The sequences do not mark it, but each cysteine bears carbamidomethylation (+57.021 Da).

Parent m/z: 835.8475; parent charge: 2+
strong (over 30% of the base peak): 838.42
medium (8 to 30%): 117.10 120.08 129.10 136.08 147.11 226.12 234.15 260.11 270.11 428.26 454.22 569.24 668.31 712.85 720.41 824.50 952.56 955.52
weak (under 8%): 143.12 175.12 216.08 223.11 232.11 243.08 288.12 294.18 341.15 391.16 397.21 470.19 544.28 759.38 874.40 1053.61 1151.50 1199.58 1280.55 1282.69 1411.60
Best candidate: VCMENYDSQFYSK, probability 99%
Modifications: only the fixed ones
Chemical formula: C72H103N17O25S2
Error: +3.1 ppm
Matched intensity: 26%
Cleavages seen: 9 of 12
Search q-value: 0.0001
Source protein: Homoaconitase, mitochondrial (LYS4, Q5A644)
Protein's organism: Candida albicans
Observed mass: 1669.680 Da
Residues the ladder does not order: V1-C2, N5-Y6, S8-Q9
Interpreted peaks: F immonium (120.08), y1-18 (129.10), Y immonium (136.08), y1 (147.11), a2 (232.11), y2 (234.15), b2 (260.11), y3 (397.21), y4 (544.28), y6 (759.38), y7 (874.40), y9 (1151.50), y10 (1280.55), y11 (1411.60)
Probable second peptide in the scan: GTEVNDTGAPISVPVGR, 2+, precursor 834.94. Ions: y1 (175.12), b3 (288.12), y4 (428.26), y8 (824.50), y10 (952.56), y11 (1053.61)

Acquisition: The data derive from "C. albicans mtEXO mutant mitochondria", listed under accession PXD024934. Sample: Candida albicans. Isolated mitochondria; filter-aided sample preparation with trypsin digestion on 30 kDa spin filters; LC-MS/MS on an LTQ Orbitrap Elite. Sample details: material: isolated mitochondria; extract: FASP trypsin digest. The digesting enzyme was trypsin. Recorded with HCD fragmentation (instrument: LTQ Orbitrap Elite).